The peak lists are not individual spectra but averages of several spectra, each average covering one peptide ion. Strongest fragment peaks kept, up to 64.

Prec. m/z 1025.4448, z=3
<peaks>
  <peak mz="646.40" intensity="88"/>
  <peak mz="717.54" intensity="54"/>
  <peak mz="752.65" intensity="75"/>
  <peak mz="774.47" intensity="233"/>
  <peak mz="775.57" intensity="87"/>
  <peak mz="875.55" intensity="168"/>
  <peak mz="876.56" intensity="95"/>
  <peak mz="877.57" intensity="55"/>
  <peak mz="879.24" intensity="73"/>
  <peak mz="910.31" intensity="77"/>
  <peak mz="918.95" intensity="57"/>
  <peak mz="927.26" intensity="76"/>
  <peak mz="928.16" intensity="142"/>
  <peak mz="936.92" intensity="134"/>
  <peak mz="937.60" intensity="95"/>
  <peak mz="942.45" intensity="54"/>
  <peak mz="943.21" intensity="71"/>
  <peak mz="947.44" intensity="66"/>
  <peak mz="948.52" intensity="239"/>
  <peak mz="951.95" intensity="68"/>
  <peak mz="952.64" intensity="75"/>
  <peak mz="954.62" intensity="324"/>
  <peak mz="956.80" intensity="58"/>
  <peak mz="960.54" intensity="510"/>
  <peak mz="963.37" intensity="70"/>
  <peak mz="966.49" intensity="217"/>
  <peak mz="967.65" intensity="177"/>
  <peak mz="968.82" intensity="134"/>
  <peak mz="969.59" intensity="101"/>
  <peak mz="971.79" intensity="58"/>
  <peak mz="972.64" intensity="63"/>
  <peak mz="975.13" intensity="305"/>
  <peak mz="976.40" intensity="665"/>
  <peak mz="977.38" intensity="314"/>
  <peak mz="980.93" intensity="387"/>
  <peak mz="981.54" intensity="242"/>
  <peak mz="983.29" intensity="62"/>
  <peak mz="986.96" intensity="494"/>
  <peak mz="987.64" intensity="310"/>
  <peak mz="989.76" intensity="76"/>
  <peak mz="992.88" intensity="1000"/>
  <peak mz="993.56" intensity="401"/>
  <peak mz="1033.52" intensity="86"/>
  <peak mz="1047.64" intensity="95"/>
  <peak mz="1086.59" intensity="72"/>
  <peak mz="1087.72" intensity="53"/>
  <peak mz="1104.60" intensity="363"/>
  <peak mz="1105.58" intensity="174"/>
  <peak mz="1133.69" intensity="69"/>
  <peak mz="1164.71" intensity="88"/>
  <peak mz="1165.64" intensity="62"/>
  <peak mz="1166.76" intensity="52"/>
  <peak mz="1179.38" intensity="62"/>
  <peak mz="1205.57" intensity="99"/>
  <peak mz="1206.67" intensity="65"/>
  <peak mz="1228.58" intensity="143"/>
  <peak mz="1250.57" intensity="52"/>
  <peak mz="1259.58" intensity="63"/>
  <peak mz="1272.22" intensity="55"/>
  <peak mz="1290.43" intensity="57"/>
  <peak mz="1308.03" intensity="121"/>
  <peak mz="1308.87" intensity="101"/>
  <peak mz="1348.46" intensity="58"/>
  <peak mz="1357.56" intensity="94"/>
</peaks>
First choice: unassigned

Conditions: The sample was sourced from Plasmodium falciparum. Ion dissociation was performed by CID. The fragment scans are low resolution (about ±0.5 m/z).